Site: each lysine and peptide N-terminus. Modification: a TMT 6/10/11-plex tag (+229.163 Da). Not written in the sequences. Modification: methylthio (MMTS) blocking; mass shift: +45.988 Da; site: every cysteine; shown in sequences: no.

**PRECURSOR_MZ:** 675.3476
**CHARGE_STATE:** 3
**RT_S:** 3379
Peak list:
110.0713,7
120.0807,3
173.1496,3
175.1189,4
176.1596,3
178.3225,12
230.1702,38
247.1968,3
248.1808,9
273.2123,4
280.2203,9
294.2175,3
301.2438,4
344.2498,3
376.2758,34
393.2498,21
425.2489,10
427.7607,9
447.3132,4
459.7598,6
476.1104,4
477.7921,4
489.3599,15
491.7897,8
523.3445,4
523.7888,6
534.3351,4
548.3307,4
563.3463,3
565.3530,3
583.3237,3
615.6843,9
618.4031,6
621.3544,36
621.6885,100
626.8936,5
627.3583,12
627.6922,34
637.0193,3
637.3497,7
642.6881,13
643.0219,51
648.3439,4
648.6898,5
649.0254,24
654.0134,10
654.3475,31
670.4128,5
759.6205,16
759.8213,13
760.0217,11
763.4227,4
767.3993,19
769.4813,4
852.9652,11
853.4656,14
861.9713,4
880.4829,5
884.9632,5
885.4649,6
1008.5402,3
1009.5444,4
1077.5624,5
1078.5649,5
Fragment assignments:
376.2758 y1 +K
489.3599 y2 +L
618.4031 y3 +E
767.3993 y4 +C
880.4829 y5 +I
1008.5402 y6 +Q
294.2175 b1^2 +K
425.2489 b3^2 +M(+15.99)D
1077.5624 y7-98
459.7598 b4-98^2
523.7888 b5-98^2
759.8213 b8-17^2
642.6881 prec-98^3
654.0134 prec-64^3
230.1702 intact tag
1009.5444 y6+i
1078.5649 y7-98+i
Sequence: KM(+15.99)DS(+79.97)QICELK
How sure: very strong, 99%
Close rivals: none
PTMs: oxidation on M2 and phosphorylation on S4; Calculated mass: 2023.0162 Da; Backbone bonds with an ion: 8 of 9; Source protein: Cerebral dopamine neurotrophic factor (Cdnf, Q8CC36); Position in protein: 118-127; Order not fixed by the main ion series: M2-D3

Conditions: Organism of origin: Mus musculus. Conditions of this sample: strain: C57BL/6J; material: quadriceps muscle; extract: TiO2 phosphopeptide enrichment (acetyl-lysine flow-through); sex: male; mixed groups: young, aged, aged + Corylin, pooled reference. Proteins were subjected to digestion with trypsin. The mass spectrometer used for acquisition was Orbitrap Fusion Lumos.